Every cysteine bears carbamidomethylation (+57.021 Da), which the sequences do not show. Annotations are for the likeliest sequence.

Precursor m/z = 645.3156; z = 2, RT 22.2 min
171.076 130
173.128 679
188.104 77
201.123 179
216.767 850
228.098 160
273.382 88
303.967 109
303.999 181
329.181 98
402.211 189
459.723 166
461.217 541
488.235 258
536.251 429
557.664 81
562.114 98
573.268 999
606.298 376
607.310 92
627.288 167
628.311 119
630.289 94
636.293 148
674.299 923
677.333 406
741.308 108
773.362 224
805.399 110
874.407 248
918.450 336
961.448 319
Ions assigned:
  173.128 a2
  201.123 b2
  329.181 b3
  536.251 y10-H2O^2
  674.299 y6
  773.362 y7
  874.407 y8
  961.448 y9
Suggested sequence: TVQSTVPEDGEK 90%
PTMs: none
Precursor error: +1.5 ppm
Intensity explained: 34%
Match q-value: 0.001
Neutral mass: 1288.617 Da

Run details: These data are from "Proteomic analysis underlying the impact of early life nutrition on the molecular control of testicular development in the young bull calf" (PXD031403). Biological source: Bos taurus. Sample details: material: testes parenchyma. The peptides result from digestion with trypsin. Data were collected with HCD fragmentation on Q Exactive.